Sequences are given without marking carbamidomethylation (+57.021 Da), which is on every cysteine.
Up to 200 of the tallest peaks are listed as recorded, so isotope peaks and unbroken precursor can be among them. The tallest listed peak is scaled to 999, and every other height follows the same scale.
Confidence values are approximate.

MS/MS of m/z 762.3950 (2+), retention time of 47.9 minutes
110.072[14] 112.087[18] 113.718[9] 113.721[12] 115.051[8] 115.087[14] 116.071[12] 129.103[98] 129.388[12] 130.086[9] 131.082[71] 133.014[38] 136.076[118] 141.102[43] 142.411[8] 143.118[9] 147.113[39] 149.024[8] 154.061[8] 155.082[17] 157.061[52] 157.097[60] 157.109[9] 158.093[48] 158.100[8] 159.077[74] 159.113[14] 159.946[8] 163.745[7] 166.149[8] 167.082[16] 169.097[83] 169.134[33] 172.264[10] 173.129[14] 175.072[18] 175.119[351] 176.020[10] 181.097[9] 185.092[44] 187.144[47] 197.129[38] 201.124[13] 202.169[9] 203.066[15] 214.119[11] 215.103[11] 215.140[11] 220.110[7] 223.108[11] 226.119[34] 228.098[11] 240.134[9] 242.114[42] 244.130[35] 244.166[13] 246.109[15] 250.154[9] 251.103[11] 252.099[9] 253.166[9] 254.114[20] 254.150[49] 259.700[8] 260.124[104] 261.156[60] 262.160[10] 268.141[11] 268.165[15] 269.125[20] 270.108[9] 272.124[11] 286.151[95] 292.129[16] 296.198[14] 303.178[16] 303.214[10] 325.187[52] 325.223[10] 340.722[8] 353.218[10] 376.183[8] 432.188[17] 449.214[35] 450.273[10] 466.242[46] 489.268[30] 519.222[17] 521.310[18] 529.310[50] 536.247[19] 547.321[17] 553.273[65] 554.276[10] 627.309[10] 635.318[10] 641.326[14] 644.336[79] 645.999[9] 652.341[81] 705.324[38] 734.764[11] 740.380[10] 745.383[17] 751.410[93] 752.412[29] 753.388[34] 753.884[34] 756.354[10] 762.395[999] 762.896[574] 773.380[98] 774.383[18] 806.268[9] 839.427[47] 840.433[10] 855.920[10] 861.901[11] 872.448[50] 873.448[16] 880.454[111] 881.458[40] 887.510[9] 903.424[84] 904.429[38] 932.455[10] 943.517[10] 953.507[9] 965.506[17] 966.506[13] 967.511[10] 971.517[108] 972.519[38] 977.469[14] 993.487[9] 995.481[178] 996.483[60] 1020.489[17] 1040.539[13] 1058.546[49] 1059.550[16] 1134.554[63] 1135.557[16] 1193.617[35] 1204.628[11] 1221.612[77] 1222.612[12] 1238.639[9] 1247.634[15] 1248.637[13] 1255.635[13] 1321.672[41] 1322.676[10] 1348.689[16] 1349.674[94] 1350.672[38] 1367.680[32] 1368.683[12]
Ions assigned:
- imm. R-NH3, 112.087
- a2, 131.082
- imm. Y, 136.076
- y1-H2O, 157.109
- y1-NH3, 158.093
- b2, 159.077
- y1, 175.119
- TL-CO internal, 187.144
- TL-H2O internal, 197.129
- TL internal, 215.140
- SY-CO internal, 223.108
- b3-H2O, 242.114
- SY internal, 251.103
- b3, 260.124
- y2-NH3, 286.151
- YQ internal, 292.129
- y2, 303.178
- y3-NH3, 449.214
- y3, 466.242
- b5, 529.310
- y4-NH3, 536.247
- y4, 553.273
- y4 iso1, 554.276
- b6-NH3, 627.309
- y5-NH3, 635.318
- b6, 644.336
- y5, 652.341
- a7, 745.383
- y6, 751.410
- y6 iso1, 752.412
- parent-H2O(2+), 753.388
- parent-NH3(2+), 753.884
- b7-NH3, 756.354
- parent(2+), 762.395
- parent(2+) iso1, 762.896
- b7, 773.380
- b7 iso1, 774.383
- b8, 872.448
- b8 iso1, 873.448
- y7, 880.454
- y7 iso1, 881.458
- a9, 943.517
- b9-H2O, 953.507
- b9, 971.517
- b9 iso1, 972.519
- y8-H2O, 977.469
- y8, 995.481
- y8 iso1, 996.483
- b10-H2O, 1040.539
- b10, 1058.546
- b10 iso1, 1059.550
- y9-NH3, 1134.554
- y9-NH3 iso1, 1135.557
- a11, 1193.617
- b11, 1221.612
- b11 iso1, 1222.612
- y10-NH3, 1247.634
- y10-NH3 iso1, 1248.637
- a12, 1321.672
- a12 iso1, 1322.676
- y11-NH3, 1348.689
- b12, 1349.674
- b12 iso1, 1350.672
Likeliest peptide: SATLRDEVVSYQR (prob. 99%)
Molecular formula: C64H106N20O23
Intensity explained: 71%
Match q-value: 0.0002
Neutral mass: 1522.775 Da

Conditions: Digestion: trypsin. The experiment used Q Exactive as its mass spectrometer.